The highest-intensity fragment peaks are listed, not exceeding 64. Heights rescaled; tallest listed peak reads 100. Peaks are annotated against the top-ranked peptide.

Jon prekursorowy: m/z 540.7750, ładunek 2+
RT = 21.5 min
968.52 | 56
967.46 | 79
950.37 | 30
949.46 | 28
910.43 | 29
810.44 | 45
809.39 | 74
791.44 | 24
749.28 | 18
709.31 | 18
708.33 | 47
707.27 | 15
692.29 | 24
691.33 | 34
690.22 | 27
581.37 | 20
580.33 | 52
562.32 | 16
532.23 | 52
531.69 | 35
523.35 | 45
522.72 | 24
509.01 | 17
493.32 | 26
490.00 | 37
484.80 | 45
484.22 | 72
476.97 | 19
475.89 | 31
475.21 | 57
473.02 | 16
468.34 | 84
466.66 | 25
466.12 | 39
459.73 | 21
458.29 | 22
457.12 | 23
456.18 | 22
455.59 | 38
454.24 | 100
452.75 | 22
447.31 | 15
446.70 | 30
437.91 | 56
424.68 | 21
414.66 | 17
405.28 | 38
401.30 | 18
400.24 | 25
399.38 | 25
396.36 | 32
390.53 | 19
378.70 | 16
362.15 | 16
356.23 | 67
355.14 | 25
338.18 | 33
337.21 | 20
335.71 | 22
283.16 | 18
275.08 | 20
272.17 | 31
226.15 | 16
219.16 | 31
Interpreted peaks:
y2 +SL: 219.16
y3 +H: 356.23
y4 +H: 493.32
y5 +S: 580.33
y6 +Q: 708.33
y7 +T: 809.39
y7^2: 405.28
y8 +T: 910.43
y9 +G: 967.46
b3 +LGT: 272.17
b9: 949.46
y5-H2O: 562.32
y7-H2O: 791.44
b7-H2O: 707.27
b4-H2O or y6^2: 355.14
y9^2 or b5-NH3: 484.22
parent-H2O^2: 531.69
y5 iso1: 581.37
y6 iso1: 709.31
y7 iso1: 810.44
y9 iso1: 968.52
Suggested sequence: LGTTQSHHSL (99%)
Chemical formula: C45H73N15O16
Precursor neutral mass: 1079.535 Da
Specificity: one end was not made by the enzyme
Residues the ladder does not order: none

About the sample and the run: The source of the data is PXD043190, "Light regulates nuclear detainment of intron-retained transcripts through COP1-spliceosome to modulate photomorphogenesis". The sample derives from Arabidopsis thaliana. The digesting enzyme was trypsin. Instrument: Orbitrap Fusion, HCD. Low-resolution MS/MS; allow 0.5 m/z on fragment masses.